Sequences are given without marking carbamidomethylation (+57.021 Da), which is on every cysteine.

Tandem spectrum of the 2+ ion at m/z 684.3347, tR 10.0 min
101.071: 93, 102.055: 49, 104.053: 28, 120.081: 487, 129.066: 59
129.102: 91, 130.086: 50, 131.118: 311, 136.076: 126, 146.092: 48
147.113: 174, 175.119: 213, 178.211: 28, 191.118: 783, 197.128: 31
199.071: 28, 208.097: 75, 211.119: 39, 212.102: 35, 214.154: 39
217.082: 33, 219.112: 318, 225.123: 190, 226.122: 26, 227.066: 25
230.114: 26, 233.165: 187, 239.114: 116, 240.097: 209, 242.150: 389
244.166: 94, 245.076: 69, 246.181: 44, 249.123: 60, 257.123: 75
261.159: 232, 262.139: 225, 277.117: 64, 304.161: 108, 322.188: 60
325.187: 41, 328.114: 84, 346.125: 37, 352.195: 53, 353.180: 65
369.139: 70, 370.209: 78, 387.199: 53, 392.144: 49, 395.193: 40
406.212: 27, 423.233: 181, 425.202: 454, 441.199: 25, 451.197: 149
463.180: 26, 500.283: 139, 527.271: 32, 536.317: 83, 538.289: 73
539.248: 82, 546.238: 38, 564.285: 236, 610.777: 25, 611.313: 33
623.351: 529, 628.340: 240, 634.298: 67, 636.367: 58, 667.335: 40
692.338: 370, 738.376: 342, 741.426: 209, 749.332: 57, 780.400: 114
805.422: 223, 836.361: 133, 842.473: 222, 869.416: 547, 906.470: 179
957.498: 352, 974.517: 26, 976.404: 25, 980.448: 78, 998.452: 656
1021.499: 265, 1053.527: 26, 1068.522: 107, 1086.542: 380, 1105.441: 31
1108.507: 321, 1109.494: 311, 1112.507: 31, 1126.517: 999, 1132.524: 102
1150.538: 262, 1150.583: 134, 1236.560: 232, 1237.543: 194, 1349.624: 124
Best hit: LQQEMDSLTFR
Estimated probability: 99%
Close rivals: none
Modifications: none; Formula: C58H94N16O20S; Theoretical neutral mass: 1366.6551 Da; Precursor mass error: -0.2 ppm; Matched intensity: 40%; Backbone bonds with an ion: 9 of 10; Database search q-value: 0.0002; Order taken from the database: L1-Q2
Labelled peaks: 101.071 is Imm-Q, 102.055 is Imm-E, 104.053 is Imm-M, 120.081 is Imm-F, 175.119 is y1+, 214.154 is a2+, 225.123 is b2-NH3+, 242.150 is b2+, 322.188 is y2+, 352.195 is b3-H2O+, 353.180 is b3-NH3+, 370.209 is b3+, 406.212 is y3-NH3+, 423.233 is y3+, 536.317 is y4+, 623.351 is y5+, 738.376 is y6+, 869.416 is y7+, 980.448 is y8-H2O+, 998.452 is y8+, 1108.507 is y9-H2O+, 1109.494 is y9-NH3+, 1126.517 is y9+, 1236.560 is y10-H2O+, 1237.543 is y10-NH3+

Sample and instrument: Proteins were digested with trypsin. The measurements were made on Orbitrap Fusion Lumos.